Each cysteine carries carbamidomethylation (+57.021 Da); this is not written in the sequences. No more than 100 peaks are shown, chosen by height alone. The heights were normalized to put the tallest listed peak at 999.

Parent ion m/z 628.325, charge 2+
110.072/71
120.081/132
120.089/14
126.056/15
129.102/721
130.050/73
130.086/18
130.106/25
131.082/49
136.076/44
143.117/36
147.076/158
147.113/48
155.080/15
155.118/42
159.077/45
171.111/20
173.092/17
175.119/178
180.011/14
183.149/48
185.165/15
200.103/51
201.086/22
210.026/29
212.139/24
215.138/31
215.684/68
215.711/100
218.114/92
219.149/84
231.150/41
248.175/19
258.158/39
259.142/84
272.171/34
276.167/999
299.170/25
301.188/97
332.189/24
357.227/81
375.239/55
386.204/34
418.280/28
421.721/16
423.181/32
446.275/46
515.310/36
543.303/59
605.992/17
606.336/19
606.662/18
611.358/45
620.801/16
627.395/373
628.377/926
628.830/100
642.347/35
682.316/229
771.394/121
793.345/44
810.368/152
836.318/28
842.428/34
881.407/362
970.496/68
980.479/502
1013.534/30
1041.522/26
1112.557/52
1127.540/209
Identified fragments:
175.119: y1 +R
682.316: y6
810.368: y7 +Q
881.407: y8 +A
1127.540: y10 +FV
276.167: b2 +KF
375.239: b3 +V
446.275: b4 +A
980.479: b9
793.345: y7-NH3
258.158: b2-H2O
259.142: b2-NH3
357.227: b3-H2O
248.175: a2
418.280: a4
143.117: int. VA-CO
171.111: int. VA
200.103: int. AQ
299.170: int. VAQ
120.081: immonium F
136.076: immonium Y
Ranked matches:
1. KFVAQGAYDTR | almost certain, 99%
Chemical formula: C56H86N16O17 | Calculated mass: 1254.6357 Da | Share of listed intensity explained: 45% | Bond coverage: 7 of 10 | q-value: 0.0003 | Stretches of unproven order: G6-D9

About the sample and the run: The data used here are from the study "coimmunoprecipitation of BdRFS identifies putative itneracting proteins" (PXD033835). The sample comes from Brachypodium distachyon. Co-IP eluates run briefly on 12.5% SDS-PAGE, excised as single band, reduced, alkylated, in-gel trypsin digested; nanoLC on C18 PepMap 25 cm, 30 min gradient; Q Exactive HF-X top-15 DDA with HCD. Sample details: material: leaf; health: healthy; extract: co-immunoprecipitation eluate, in-gel trypsin digest. The peptides result from digestion with trypsin. Fragment peaks have been charge-reduced to 1+ wherever their charge could be determined.